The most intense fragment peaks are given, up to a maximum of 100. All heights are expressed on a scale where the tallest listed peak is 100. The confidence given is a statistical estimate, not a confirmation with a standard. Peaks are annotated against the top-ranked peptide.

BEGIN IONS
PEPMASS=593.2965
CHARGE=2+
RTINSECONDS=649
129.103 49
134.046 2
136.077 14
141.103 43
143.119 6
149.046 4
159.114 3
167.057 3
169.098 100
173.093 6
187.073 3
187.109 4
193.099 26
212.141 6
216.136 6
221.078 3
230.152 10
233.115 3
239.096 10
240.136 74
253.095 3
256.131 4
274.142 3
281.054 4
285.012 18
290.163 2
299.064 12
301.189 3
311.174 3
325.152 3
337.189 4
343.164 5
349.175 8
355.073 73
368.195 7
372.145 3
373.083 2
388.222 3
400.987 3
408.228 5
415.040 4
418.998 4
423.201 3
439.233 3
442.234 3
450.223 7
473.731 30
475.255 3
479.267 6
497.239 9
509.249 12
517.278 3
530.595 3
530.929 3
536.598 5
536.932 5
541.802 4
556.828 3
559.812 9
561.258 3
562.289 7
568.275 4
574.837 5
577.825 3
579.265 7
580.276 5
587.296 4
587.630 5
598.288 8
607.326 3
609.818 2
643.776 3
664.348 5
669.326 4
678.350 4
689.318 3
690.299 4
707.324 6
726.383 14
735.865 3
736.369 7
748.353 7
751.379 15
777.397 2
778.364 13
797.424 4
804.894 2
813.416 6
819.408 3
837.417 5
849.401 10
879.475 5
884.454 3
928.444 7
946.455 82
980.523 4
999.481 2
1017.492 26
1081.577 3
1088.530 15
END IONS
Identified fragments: 134.046 (y1), 221.078 (y2), 349.175 (y3), 450.223 (y4), 579.265 (y5), 707.324 (y6), 778.364 (y7), 849.401 (y8), 946.455 (y9), 473.731 (y9^2), 1017.492 (y10), 509.249 (y10^2), 1088.530 (y11), 169.098 (b2), 240.136 (b3), 337.189 (b4), 408.228 (b5), 479.267 (b6), 607.326 (b7), 736.369 (b8), 837.417 (b9), 561.258 (y5-18), 689.318 (y6-18), 690.299 (y6-17), 928.444 (y9-18), 999.481 (y10-18), 819.408 (b9-18), 141.103 (a2), 212.141 (a3), 216.136 (internal KS), 230.152 (internal TK), 311.174 (internal AAPA), 368.195 (internal PAAQ), 497.239 (internal PAAQE), 598.288 (internal PAAQET)
First choice: PAAPAAQETKSD, probability 99%
Calculated mass: 1184.5673 Da
Mass error: +9.4 ppm
Protein: Brain acid soluble protein 1 (BASP1, P80723)
Organism: Homo sapiens
Order not fixed by the main ion series: none

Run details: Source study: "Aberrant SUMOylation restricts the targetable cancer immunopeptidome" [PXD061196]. The biological material was derived from Homo sapiens. Sample conditions: strain: Karpas-1106P; material: cells (cell line); health: primary mediastinal large B-cell lymphoma; extract: HLA class-I bound peptides (W6/32 immunopurification). A protease was not used on the sample before the peptides were measured. Mass spectrometer Q Exactive, fragmentation HCD.